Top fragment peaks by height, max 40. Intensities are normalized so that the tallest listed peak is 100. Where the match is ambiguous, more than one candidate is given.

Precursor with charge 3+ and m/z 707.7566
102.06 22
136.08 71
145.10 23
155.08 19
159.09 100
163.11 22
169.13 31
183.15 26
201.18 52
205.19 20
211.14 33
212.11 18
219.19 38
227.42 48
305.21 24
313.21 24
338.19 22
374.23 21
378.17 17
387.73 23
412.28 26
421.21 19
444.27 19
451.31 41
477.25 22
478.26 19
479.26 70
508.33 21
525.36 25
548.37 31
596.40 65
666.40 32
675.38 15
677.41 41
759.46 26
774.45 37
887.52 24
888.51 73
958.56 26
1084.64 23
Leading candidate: (+304.21)-C(+71.04)PVVLAPLLYPEK(+304.21) (prob. 90%)
Intensity explained: 28% | Bonds covered: 7 of 12 | Species: Capra hircus | Neutral mass: 2120.248 Da | Stretches of unproven order: P2-V3, P7-Y10, P11-E12
Fragment matches: E immonium (102.06); Y immonium (136.08); intact tag (305.21); y1 (451.31); b1 (479.26); b3 (675.38); y3 (677.41); b4 (774.45); b5 (887.52); b6 (958.56)

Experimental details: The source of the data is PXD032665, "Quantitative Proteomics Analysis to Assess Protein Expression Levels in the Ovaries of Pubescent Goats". The analysed material came from Capra hircus. Sample conditions: strain: Anhui white goat; material: ovary; itraq mix: prepubertal and pubertal ovaries. The proteins had been digested by trypsin. MS/MS acquired on Q Exactive HF.